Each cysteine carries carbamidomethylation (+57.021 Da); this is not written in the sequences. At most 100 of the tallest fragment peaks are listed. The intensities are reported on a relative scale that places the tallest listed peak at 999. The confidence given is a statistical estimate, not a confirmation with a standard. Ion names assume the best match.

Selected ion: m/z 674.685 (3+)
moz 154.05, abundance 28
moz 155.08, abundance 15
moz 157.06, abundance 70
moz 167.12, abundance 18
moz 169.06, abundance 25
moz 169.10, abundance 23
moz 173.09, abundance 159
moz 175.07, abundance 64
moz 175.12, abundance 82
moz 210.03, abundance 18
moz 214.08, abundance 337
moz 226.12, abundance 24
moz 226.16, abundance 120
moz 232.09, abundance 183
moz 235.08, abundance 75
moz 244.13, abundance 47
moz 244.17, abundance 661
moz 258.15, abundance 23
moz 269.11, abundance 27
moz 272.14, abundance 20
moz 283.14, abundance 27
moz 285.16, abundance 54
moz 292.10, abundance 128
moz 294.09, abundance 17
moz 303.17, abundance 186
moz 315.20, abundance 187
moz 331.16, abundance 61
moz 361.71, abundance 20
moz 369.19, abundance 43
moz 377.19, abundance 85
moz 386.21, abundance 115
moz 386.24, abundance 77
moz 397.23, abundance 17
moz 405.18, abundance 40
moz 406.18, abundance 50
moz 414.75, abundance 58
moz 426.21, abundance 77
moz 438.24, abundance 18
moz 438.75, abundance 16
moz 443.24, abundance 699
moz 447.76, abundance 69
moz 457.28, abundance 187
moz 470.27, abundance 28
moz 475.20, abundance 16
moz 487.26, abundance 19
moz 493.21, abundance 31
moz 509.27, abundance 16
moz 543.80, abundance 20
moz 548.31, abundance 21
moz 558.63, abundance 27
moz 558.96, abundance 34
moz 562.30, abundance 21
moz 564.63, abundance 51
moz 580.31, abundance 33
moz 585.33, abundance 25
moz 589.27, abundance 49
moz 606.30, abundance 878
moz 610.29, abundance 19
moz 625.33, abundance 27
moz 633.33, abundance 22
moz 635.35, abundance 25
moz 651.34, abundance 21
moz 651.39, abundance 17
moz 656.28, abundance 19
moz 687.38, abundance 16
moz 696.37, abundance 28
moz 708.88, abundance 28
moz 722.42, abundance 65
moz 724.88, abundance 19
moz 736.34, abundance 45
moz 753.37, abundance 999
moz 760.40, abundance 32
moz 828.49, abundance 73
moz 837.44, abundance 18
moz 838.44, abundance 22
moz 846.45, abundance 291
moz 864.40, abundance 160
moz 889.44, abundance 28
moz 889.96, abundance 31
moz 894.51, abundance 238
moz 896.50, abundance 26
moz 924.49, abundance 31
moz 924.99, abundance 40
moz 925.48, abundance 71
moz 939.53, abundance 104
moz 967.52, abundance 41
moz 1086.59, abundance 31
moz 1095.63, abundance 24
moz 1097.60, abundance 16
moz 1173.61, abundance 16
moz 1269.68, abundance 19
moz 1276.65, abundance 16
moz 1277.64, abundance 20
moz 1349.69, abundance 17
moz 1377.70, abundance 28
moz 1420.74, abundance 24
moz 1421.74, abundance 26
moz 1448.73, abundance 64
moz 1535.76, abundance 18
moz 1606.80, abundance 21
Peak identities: 175.12 (y1) | 386.21 (y3) | 443.24 (y4) | 606.30 (y5) | 753.37 (y6) | 377.19 (y6^2) | 889.96 (y17^2) | 925.48 (y18^2) | 173.09 (b2) | 244.13 (b3) | 585.33 (b7) | 1269.68 (b14) | 635.35 (b14^2) | 708.88 (b15^2) | 272.14 (y2-17) | 369.19 (y3-17) | 426.21 (y4-17) | 589.27 (y5-17) | 736.34 (y6-17) | 864.40 (y7-18) | 155.08 (b2-18) | 226.12 (b3-18) | 397.23 (b9-17^2) | 967.52 (b11-17) | 157.06 (int SS-18) | 169.10 (int AP) | 175.07 (int SS) | 214.08 (int SSG-18) | 226.16 (int PK) | 232.09 (int SSG) | 285.16 (int KSS-18) | 303.17 (int KSS) | 331.16 (int SSGV)
Proposed peptide: TAAKAAAPKSSGVEFYGPNR
Estimated confidence: 90%
Modified residues: none
Molecular formula: C89H140N26O28
Share of listed intensity explained: 58%
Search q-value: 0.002
Order not fixed by the main ion series: T1-A2, K4-A7, P8-E14, P18-N19

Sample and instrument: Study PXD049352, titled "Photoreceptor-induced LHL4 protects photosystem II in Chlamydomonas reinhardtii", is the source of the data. Organism(s): Chlamydomonas reinhardtii. Cleaved with trypsin. These spectra were measured on Orbitrap Exploris 480.